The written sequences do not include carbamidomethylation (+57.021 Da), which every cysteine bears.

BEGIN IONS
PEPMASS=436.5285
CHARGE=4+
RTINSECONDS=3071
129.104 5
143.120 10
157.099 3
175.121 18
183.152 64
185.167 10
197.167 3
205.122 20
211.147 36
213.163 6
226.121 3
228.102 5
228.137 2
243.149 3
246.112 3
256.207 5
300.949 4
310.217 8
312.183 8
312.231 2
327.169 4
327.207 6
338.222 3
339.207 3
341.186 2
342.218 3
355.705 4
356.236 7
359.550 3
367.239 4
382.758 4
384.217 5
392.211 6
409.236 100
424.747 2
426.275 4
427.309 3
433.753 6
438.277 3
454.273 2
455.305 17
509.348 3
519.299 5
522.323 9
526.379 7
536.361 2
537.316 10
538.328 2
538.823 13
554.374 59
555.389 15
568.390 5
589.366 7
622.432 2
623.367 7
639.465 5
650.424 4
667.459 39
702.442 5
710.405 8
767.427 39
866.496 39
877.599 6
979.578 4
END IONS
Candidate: KNLVVLPIVGSTIPHR
Match probability: 99%
Competing matches: none in contention
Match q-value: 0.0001
Species: Brochothrix thermosphacta
Assignments: y1 at 175.121 | y2 at 312.183 | y3 at 409.236 | y3(2+) at 205.122 | y4 at 522.323 | y5 at 623.367 | y6 at 710.405 | y6(2+) at 355.705 | y7 at 767.427 | y7(2+) at 384.217 | y8 at 866.496 | y8(2+) at 433.753 | y9 at 979.578 | y10(2+) at 538.823 | y10(3+) at 359.550 | b2 at 243.149 | b3 at 356.236 | b4 at 455.305 | b5 at 554.374 | b6 at 667.459 | b7(2+) at 382.758 | b8 at 877.599 | y3-NH3 at 392.211 | y8-H2O(2+) at 424.747 | b2-NH3 at 226.121 | b3-H2O at 338.222 | b3-NH3 at 339.207 | b4-NH3 at 438.277 | b5-H2O at 536.361 | a4 at 427.309 | a5 at 526.379 | a6 at 639.465 | internal-VG-CO at 129.104 | internal-VG at 157.099 | internal-LP-CO at 183.152 | internal-LV-CO at 185.167 | internal-LP at 211.147 | internal-LV at 213.163 | internal-GST-H2O at 228.102 | internal-NL at 228.137 | internal-GST at 246.112 | internal-VLP at 310.217 | internal-LVV at 312.231 | internal-NLV at 327.207 | internal-PIVG at 367.239 | internal-NLVV at 426.275 | internal-PIVGS at 454.273

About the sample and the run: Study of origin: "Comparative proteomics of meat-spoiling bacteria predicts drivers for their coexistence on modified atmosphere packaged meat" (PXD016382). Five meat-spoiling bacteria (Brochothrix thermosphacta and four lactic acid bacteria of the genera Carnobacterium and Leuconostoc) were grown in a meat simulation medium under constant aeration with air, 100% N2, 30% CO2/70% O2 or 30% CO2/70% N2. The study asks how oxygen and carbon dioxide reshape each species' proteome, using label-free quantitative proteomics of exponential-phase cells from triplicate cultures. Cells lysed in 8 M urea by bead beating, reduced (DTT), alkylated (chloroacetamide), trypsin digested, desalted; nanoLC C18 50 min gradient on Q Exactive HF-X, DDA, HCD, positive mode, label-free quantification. Conditions of this sample: material: bacterial cells; medium: meat simulation medium; time: exponential growth phase. Protease used: trypsin. Fragmentation: HCD; instrument: Q Exactive HF-X.